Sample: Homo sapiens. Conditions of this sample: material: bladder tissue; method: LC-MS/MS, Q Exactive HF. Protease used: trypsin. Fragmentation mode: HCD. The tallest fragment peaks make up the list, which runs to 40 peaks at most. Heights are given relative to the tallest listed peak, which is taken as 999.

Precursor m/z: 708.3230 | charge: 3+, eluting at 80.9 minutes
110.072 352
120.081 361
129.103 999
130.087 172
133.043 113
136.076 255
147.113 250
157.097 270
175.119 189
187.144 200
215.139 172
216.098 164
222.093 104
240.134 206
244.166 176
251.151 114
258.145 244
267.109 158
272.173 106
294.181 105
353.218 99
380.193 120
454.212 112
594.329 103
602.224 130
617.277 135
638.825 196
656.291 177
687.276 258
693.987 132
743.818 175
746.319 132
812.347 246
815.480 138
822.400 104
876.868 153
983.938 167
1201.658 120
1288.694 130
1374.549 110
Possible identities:
#1 [+43.0058]-ITLEHLGIC[+57.0215]C[+57.0215]HEYC[+57.0215]FK [0.99]
Mods: carbamylation on the N-terminus, carbamidomethylation on C9, carbamidomethylation on C10 and carbamidomethylation on C14
Mass error: +1.8 ppm
Protein match: Zinc finger protein 185 (ZNF185, O15231)
Protein's organism: Homo sapiens
Labelled peaks: imm H at 110.072, imm F at 120.081, a1+ at 129.103, y1-NH3+ at 130.087, imm C(cam) at 133.043, imm Y at 136.076, y1+ at 147.113, b1+ at 157.097, TL-CO internal at 187.144, TL internal at 215.139, b2-H2O+ at 240.134, HL internal at 251.151, b2+ at 258.145, EH internal at 267.109, y2+ at 294.181, b3-H2O+ at 353.218, LEH internal at 380.193, y3+ at 454.212, y8++ at 602.224, y4+ at 617.277, y15+++ at 656.291, y10++ at 687.276, y11++ at 743.818, y5+ at 746.319, y12++ at 812.347, y13++ at 876.868, y15++ at 983.938